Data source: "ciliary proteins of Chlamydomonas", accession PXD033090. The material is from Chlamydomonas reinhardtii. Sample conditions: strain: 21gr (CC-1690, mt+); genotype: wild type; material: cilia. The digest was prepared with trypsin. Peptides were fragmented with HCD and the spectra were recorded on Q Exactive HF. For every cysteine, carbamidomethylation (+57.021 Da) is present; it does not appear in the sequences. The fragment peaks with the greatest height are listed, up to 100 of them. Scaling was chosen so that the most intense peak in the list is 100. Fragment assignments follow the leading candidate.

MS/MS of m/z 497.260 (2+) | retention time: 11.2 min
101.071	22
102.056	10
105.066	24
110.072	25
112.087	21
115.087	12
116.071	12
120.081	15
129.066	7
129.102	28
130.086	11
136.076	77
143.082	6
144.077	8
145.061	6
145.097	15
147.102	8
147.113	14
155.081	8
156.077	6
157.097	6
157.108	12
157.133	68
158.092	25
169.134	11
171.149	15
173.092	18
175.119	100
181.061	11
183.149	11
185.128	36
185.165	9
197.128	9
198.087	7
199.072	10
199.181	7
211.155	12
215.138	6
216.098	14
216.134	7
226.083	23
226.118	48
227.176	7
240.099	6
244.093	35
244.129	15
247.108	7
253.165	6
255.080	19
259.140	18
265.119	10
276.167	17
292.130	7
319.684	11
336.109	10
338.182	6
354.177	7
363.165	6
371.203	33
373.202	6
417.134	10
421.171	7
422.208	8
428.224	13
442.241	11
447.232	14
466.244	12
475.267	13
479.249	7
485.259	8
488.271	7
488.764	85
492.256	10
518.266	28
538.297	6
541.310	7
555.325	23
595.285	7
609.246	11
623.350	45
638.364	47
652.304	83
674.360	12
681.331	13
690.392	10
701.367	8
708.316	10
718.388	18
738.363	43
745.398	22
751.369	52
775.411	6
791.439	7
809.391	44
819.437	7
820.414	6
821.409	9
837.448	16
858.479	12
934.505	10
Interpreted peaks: 112.087 is imm. R-NH3, 136.076 is imm. Y, 157.108 is y1-H2O+, 157.133 is a2+, 158.092 is y1-NH3+, 175.119 is y1+, 185.128 is b2+, 292.130 is internal AGY, 363.165 is internal AGYA, 447.232 is y4+, 518.266 is y5+, 681.331 is y6+, 809.391 is y8+
Top candidate: ALAGYAANSR (almost certain)
Modifications: none
Chemical formula: C42H68N14O14
Calculated mass: 992.5039 Da
Matched intensity: 25%
Bonds covered: 5 of 9
Taxon: Chlamydomonas reinhardtii
Observed mass: 992.505 Da
Stretches of unproven order: A1-L2, A3-G4, A7-S9